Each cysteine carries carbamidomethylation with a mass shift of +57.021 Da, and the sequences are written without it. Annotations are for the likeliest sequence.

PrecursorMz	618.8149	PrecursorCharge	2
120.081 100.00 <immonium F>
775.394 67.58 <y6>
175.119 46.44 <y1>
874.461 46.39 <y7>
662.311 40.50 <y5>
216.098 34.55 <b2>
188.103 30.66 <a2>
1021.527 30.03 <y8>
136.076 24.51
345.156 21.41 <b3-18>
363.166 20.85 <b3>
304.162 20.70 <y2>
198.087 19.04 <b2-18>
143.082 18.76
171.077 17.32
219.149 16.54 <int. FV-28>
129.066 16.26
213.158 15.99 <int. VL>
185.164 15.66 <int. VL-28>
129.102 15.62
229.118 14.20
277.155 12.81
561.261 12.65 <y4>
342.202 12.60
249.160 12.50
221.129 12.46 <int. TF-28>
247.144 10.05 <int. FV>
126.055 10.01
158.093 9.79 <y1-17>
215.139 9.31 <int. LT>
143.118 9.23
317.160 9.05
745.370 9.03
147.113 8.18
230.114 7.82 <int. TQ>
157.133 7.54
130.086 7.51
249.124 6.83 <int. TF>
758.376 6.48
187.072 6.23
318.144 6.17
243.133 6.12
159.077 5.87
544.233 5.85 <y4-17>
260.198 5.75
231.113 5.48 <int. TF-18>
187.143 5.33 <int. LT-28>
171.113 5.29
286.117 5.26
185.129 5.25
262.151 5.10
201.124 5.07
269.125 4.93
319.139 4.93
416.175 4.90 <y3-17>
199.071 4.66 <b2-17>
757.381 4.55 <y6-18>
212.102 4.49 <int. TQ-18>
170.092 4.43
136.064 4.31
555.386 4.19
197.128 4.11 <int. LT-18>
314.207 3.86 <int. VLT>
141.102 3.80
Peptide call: NTFVLTQEER
Match confidence: almost certain
Formula: C53H85N15O19
Calculated monoisotopic mass: 1235.6146 Da
Precursor mass error: +0.5 ppm
Share of listed intensity explained: 68%
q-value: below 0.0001
From protein: NADH-quinone oxidoreductase subunit E (nuoE, B4EZC7)
Position in protein: 25-34
Taxon: Proteus mirabilis
Measured neutral mass: 1235.615 Da
Residues the ladder does not order: N1-T2, Q7-E8

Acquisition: Species listed for the study: Candida albicans and Proteus mirabilis HI4320. Sample conditions: strain: HI4320; medium: KBM cell culture medium; treatment: none (unconditioned medium); time: 5 h. The enzyme used for digestion was trypsin. Spectra were acquired on Q Exactive HF.